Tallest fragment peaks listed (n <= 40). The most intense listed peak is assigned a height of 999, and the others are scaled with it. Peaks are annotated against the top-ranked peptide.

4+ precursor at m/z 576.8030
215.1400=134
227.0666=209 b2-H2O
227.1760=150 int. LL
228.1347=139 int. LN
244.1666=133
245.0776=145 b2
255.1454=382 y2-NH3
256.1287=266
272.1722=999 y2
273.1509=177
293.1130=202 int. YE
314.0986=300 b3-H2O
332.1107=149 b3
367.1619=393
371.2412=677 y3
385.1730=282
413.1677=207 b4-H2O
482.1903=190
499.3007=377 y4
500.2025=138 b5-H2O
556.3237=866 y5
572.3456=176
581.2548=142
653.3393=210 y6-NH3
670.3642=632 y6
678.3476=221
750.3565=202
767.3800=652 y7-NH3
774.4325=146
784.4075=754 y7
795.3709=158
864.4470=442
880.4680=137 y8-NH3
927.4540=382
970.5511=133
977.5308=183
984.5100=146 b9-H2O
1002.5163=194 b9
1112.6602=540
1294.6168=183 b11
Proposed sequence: EDSVSVSK(+57.02)IYELLNNGQVPR, probability 70%
Neutral mass: 2303.183 Da

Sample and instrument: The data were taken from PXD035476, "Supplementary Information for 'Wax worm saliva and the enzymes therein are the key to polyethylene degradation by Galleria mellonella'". Sample from Galleria mellonella. The study asks whether wax worm (Galleria mellonella larva) saliva and its enzymes oxidize and depolymerize polyethylene. Saliva proteins were profiled by shotgun proteomics, and fractions from size exclusion and ion exchange chromatography were analysed to narrow down candidate oxidases. Sample conditions: material: saliva; time: larva; medium: beeswax. The digesting enzyme was trypsin. Run on Q Exactive HF.